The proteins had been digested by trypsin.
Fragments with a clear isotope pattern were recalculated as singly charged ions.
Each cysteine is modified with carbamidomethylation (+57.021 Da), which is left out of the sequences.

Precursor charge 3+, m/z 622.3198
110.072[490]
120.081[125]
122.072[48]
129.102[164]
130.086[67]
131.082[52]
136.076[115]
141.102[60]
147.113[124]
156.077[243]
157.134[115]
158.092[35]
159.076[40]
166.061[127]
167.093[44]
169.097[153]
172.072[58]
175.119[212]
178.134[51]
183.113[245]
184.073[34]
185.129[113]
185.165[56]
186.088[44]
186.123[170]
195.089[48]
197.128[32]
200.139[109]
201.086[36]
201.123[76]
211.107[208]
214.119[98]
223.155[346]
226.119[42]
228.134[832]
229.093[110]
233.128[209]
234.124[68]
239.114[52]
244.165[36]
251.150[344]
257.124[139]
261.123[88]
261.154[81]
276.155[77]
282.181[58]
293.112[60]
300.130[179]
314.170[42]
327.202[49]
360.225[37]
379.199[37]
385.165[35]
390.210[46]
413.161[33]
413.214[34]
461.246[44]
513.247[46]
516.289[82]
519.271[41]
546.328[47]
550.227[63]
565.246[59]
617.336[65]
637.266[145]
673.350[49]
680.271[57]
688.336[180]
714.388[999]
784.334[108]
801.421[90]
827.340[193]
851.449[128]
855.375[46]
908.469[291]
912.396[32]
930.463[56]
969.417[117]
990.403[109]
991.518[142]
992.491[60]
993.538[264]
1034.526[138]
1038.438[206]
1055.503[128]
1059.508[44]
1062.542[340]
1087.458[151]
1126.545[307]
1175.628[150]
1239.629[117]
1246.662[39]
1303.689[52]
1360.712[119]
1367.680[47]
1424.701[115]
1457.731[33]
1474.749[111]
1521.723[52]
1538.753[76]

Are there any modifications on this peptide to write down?
Yes: oxidation on M10.

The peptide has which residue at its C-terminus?
Arginine, R.

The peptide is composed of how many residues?
20 amino acid residues.

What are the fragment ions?
175.119  y1
390.210  y4
461.246  y5
617.336  y7
714.388  y8
851.449  y9
908.469  y10
1055.503  y11
1126.545  y12
1239.629  y13
1367.680  y15
1424.701  y16
1538.753  y17
228.134  b2
327.202  b3
158.092  y1-NH3
1062.542  y12-CH4SO
1175.628  y13-CH4SO
1246.662  y14-CH4SO
1303.689  y15-CH4SO
1360.712  y16-CH4SO
1474.749  y17-CH4SO
1521.723  y17-NH3
211.107  b2-NH3
1457.731  b16-H2O
200.139  a2
186.088  internal-GGA
229.093  internal-NGG
300.130  internal-NGGA
413.161  internal-AM[+15.9949]GH
110.072  imm H

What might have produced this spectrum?
LNVNGGAIAM[+15.9949]GHPVGASGAR (0.99)

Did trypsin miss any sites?
No, none.